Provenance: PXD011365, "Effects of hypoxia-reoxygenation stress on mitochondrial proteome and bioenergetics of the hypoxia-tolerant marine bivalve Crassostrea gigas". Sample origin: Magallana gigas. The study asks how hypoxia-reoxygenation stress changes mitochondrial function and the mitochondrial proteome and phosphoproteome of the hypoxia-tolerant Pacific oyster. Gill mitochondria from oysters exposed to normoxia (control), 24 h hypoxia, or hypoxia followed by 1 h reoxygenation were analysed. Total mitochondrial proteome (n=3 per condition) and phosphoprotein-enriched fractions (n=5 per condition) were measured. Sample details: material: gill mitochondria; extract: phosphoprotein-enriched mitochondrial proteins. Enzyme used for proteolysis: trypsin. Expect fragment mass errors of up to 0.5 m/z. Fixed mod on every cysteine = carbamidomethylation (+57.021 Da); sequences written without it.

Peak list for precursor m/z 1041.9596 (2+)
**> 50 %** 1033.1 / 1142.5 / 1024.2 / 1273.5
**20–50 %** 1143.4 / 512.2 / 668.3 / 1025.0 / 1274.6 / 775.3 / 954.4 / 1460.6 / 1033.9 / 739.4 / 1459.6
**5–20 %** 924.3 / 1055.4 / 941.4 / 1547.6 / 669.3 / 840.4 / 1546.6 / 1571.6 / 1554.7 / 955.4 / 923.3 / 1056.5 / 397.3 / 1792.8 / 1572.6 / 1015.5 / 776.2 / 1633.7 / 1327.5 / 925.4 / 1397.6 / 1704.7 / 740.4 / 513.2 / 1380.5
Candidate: QYSASSWMSTNTAGVDYSK
Reliability: almost certain
PTMs: none
Chemical formula: C89H131N23O33S
Calculated mass: 2081.9000 Da
Intensity explained: 80%
Bonds covered: 13 of 18
Residues whose order the peaks leave open: Q1-S3, G14-V15, Y17-K19
Assigned peaks: y3 397.3; y4 512.2; y6 668.3; y7 739.4; y8 840.4; y9 954.4; y10 1055.4; y11 1142.5; y12 1273.5; y13 1459.6; y14 1546.6; y15 1633.7; y16 1704.7; b8 941.4; b15 1571.6; b8-H2O 923.3; b8-NH3 924.3; b12-NH3 1327.5; b13-H2O 1397.6; b15-NH3 1554.7; precursor-H2O 2+ 1033.1; y4 13C 513.2; y6 13C 669.3; y7 13C 740.4; b8-NH3 13C 925.4; y9 13C 955.4; y10 13C 1056.5; y11 13C 1143.4; y12 13C 1274.6; y13 13C 1460.6; y14 13C 1547.6; b15 13C 1572.6